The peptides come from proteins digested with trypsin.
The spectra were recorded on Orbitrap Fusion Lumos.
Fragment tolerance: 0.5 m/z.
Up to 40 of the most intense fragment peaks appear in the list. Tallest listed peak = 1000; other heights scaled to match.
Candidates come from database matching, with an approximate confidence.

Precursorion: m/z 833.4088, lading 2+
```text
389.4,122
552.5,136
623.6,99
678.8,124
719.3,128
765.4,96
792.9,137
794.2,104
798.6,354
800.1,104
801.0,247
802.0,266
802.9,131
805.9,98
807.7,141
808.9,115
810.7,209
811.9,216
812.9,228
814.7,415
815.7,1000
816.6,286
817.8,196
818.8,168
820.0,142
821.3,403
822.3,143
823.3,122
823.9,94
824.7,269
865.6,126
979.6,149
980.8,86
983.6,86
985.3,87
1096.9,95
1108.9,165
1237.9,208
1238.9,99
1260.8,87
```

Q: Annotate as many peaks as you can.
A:
y3 +ITR 389.4
y4 +Y 552.5
y5 +A 623.6
y7 +NQ 865.6
y8 +N 979.6
y9 +E 1108.9
y10 +E 1237.9
b11-17 1260.8
p-18^2 824.7
y8 iso1 980.8
y10 iso1 1238.9

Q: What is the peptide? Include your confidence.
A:
1. VESIEENNQAYITR	99%

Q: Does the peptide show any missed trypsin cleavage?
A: None present.

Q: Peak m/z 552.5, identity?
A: m/z 552.5, ion y4, the last 4 residues (YITR), charge 1+.

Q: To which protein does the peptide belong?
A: Lipoxygenase (SELMODRAFT_437605, D8QNB6), residues 463 to 476; number of other genes with the same peptide: 1.

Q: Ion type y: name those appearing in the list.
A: y3, y4, y5, y7, y8, y9 and y10.